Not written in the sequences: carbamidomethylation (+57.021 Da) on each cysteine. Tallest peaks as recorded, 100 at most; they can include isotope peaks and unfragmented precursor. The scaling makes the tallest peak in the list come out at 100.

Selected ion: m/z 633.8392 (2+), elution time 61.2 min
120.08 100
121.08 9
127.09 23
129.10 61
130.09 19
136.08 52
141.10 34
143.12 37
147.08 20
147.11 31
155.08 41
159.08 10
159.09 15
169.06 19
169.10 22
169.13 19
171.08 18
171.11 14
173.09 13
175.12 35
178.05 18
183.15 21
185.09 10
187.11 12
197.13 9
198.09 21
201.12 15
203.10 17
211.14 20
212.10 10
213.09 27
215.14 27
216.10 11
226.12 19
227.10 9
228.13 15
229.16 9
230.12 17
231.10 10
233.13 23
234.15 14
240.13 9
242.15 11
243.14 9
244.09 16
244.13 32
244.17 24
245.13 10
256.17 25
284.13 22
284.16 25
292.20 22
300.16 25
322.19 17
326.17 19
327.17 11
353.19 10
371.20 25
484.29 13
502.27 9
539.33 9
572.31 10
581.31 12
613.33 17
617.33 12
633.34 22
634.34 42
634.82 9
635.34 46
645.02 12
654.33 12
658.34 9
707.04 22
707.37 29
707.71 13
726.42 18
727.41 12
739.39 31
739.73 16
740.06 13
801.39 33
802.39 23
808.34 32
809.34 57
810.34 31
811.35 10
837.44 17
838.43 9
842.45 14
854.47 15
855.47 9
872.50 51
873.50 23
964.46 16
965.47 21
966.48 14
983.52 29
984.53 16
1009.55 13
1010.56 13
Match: [+42.0106]-AGIEQLEIHSK
Chance of being right: 99%
Mods: acetylation on the N-terminus | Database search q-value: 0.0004 | Stretches of unproven order: A1-G2
Peaks accounted for:
* 129.10 = y(1)-18
* 130.09 = y(1)-17
* 147.11 = y(1)
* 171.08 = b(2)
* 234.15 = y(2)
* 256.17 = a(3)
* 284.16 = b(3)
* 353.19 = y(3)-18
* 371.20 = y(3)
* 484.29 = y(4)
* 613.33 = y(5)
* 726.42 = y(6)
* 854.47 = y(7)
* 983.52 = y(8)

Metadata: The sample was sourced from Sporothrix sp. Protein cleavage by trypsin. The mass spectrometer used was Orbitrap Exploris 480, with HCD as the fragmentation method.